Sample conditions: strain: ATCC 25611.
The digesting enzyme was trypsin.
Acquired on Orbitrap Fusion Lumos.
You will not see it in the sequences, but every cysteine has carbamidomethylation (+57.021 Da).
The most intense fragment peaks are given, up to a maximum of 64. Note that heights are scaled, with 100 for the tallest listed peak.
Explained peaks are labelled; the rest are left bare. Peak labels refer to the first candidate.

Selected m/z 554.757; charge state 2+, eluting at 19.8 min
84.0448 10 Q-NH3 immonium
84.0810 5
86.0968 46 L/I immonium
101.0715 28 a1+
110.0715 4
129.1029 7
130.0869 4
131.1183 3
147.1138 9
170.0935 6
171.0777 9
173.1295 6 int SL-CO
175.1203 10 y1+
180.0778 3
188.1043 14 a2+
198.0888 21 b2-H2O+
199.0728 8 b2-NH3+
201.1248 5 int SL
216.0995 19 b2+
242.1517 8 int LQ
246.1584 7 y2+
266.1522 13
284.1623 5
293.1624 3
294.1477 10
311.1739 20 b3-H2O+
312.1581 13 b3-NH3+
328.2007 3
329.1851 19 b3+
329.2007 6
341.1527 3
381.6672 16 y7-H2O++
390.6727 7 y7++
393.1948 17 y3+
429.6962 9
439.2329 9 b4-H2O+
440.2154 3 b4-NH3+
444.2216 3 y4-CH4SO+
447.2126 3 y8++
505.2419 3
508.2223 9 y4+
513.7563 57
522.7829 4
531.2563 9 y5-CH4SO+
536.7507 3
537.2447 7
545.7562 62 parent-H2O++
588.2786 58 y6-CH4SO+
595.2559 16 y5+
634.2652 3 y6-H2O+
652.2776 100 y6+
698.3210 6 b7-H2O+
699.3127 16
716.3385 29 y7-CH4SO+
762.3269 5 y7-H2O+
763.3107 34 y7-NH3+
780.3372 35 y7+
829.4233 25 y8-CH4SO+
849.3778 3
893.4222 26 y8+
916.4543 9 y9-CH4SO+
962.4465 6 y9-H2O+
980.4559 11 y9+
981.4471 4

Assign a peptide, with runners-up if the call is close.
1) QSLQGSDM(ox)AR [near certain, 99%]

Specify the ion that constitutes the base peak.
m/z: 652.2776 | Ion: y6+ | Description: the last 6 residues (GSDMAR), charge 1+